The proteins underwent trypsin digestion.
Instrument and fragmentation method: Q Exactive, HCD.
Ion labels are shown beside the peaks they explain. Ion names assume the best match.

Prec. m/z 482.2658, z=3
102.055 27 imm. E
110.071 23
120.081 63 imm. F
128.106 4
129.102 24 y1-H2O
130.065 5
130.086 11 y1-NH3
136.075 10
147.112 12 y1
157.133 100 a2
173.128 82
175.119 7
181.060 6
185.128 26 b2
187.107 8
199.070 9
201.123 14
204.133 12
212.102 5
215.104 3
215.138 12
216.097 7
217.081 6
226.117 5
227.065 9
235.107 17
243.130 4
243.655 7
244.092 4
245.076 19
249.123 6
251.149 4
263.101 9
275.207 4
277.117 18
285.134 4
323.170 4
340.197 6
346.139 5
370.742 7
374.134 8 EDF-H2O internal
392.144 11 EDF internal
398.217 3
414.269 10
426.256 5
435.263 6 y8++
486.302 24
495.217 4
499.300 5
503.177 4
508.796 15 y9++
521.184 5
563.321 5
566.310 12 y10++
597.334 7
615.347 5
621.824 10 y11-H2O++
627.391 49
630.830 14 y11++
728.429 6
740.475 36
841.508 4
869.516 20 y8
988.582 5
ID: ALEDFKAQNPAIK - 90%
PTMs: none; Formula: C65H105N17O20; Calculated monoisotopic mass: 1443.7722 Da; Mass error: +2.3 ppm; Explained intensity: 41%; Measured neutral mass: 1443.776 Da; Order not fixed by the main ion series: A1-L2, K6-I12